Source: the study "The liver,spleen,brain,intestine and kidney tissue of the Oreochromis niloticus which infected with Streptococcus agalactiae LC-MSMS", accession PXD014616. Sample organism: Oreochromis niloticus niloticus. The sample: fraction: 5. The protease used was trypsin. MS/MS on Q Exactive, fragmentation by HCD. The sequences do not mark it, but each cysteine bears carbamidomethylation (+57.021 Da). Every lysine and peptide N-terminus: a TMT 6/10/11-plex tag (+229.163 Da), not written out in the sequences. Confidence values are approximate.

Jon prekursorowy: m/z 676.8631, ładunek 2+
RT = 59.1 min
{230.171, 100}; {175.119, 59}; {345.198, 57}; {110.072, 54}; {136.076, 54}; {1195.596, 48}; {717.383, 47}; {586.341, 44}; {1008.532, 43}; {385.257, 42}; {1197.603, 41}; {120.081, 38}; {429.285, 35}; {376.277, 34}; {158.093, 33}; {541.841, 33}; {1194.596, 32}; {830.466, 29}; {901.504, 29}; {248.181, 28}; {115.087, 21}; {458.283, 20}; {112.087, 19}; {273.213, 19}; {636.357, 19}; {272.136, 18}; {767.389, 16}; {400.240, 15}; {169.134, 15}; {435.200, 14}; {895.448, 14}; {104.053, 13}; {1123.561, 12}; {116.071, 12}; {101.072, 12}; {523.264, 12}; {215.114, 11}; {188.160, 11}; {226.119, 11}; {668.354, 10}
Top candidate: DLQMLAYGGR (99%)
Intensity explained: 56%; Cleavages seen: 7 of 9; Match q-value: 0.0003; Organism: Oreochromis niloticus; Measured neutral mass: 1351.712 Da; Residues the ladder does not order: Y7-G9
Assignments:
101.072  imm Q
104.053  imm M
112.087  imm R-17
136.076  imm Y
158.093  y1-17
175.119  y1
215.114  y2-17
230.171  whole tag
272.136  y3-17
345.198  b1
435.200  y4-17
458.283  b2
523.264  y5
586.341  b3
668.354  precursor-17(2+)
717.383  b4
767.389  y7
830.466  b5
895.448  y8
901.504  b6
1008.532  y9